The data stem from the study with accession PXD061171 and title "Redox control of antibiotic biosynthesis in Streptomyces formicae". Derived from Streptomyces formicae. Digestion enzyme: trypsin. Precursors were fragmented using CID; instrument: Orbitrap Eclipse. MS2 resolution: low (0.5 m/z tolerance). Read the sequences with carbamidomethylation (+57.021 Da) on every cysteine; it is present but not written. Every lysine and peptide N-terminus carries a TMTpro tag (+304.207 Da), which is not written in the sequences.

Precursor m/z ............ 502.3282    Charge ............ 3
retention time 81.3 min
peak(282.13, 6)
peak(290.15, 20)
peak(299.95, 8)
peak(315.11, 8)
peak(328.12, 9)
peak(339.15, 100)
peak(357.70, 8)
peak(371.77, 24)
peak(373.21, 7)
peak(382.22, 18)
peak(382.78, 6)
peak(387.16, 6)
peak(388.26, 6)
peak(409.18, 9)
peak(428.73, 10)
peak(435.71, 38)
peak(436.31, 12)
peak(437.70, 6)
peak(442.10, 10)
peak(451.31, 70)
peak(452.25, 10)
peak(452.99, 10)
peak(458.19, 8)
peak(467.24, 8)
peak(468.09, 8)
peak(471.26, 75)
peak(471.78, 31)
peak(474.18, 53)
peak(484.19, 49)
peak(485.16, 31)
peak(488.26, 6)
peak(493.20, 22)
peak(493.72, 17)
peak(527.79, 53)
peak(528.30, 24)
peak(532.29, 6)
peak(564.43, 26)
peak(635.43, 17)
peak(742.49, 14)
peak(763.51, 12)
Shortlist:
1. LNPLQAIK (prob. 0.90)
Calculated mass: 1503.9634 Da
Mass error: -0.4 ppm
Bond coverage: 5 of 7
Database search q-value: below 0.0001
From protein: Putative ABC transporter integral membrane protein (KY5_3286, A0A291QA36)
Neutral mass: 1503.963 Da
Labelled peaks:
371.77 → b(4)²⁺
373.21 → y(4)-H2O²⁺
382.22 → y(4)²⁺
435.71 → b(5)²⁺
451.31 → y(1)
452.25 → y(1)+i
471.26 → b(6)²⁺
527.79 → b(7)²⁺
532.29 → b(2)
564.43 → y(2)
635.43 → y(3)
742.49 → b(4)
763.51 → y(4)